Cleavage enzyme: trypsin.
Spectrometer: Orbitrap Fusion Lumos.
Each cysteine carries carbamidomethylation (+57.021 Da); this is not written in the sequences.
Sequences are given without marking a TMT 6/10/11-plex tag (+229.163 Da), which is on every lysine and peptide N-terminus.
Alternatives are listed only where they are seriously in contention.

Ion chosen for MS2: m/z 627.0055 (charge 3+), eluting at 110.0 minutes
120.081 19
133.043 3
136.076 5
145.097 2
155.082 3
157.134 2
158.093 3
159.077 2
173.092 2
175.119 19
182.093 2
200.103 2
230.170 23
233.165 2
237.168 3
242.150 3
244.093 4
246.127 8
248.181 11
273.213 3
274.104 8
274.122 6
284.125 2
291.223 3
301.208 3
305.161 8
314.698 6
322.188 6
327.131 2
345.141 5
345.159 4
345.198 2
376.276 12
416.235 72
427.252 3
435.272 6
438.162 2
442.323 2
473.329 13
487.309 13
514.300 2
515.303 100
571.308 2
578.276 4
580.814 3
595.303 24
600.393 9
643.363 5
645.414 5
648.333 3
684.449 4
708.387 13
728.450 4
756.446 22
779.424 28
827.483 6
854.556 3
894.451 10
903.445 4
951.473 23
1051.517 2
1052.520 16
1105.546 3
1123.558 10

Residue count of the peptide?
15 residues in total.

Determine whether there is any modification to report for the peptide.
No, none.

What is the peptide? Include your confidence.
ADVIQATGDAICIFR, 0.99

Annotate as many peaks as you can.
120.081 -> F immonium, 133.043 -> C(cam) immonium, 145.097 -> internal-AT-CO, 155.082 -> internal-AT-H2O, 158.093 -> y1-NH3, 159.077 -> internal-TG, 173.092 -> internal-AT, 175.119 -> y1, 200.103 -> internal-QA, 230.170 -> tag ion, 242.150 -> internal-IQ, 244.093 -> internal-GDA, 246.127 -> internal-IC-CO, 273.213 -> a1, 274.104 -> internal-TGD, 274.122 -> internal-IC, 301.208 -> b1, 305.161 -> y2-NH3, 322.188 -> y2, 345.141 -> internal-ATGD, 345.159 -> internal-AIC, 416.235 -> b2, 435.272 -> y3, 487.309 -> a3, 515.303 -> b3, 578.276 -> y4-NH3, 595.303 -> y4, 708.387 -> y5, 728.450 -> a5, 756.446 -> b5, 779.424 -> y6, 827.483 -> b6, 894.451 -> y7, 951.473 -> y8, 1052.520 -> y9, 1105.546 -> y10-H2O, 1123.558 -> y10

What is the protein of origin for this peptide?
FACT complex subunit SSRP1 (Ssrp1, Q08943), residues 189 to 203.

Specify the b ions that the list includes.
b1, b2, b3, b5 and b6.

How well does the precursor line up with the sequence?
By calculation the m/z is 627.0030, which means an error of +4.0 ppm.

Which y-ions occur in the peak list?
y1, y2, y3, y4, y5, y6, y7, y8, y9 and y10.